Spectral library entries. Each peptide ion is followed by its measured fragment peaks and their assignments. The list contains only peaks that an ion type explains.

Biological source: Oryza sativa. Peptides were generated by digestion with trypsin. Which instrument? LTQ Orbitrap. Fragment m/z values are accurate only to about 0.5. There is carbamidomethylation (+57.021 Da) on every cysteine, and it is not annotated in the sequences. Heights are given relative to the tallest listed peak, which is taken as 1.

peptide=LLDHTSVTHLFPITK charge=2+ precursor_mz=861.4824
• 440.35 Th / 0.084 y4-H2O
• 458.39 Th / 0.526 y4
• 459.50 Th / 0.051 y4 M+1
• 479.31 Th / 0.075 b4
• 559.38 Th / 0.082 b10++
• 580.47 Th / 0.093 b5
• 605.52 Th / 0.170 y5
• 667.48 Th / 0.060 b6
• 691.03 Th / 0.403 y12++
• 718.38 Th / 0.140 y6
• 737.94 Th / 0.080 b13++
• 739.49 Th / 0.175 y13-H2O++
• 748.42 Th / 0.338 y13++ or b7-H2O
• 766.34 Th / 0.062 b7
• 779.57 Th / 0.140 b14-H2O++
• 788.38 Th / 0.093 b14++
• 849.35 Th / 0.089 b8-H2O
• 956.27 Th / 0.205 y8
• 986.38 Th / 0.071 b9-H2O
• 1004.41 Th / 0.051 b9
• 1055.53 Th / 0.072 y9
• 1099.72 Th / 0.145 b10-H2O
• 1117.57 Th / 0.471 b10
• 1124.49 Th / 0.059 y10-H2O
• 1142.49 Th / 0.310 y10
• 1243.49 Th / 0.337 y11
• 1246.59 Th / 0.390 b11-H2O
• 1264.54 Th / 1.000 b11
• 1265.56 Th / 0.201 b11 M+1
• 1456.74 Th / 0.046 b13-H2O
• 1474.84 Th / 0.137 b13
• 1495.61 Th / 0.054 y13
Posterior probability: 0.99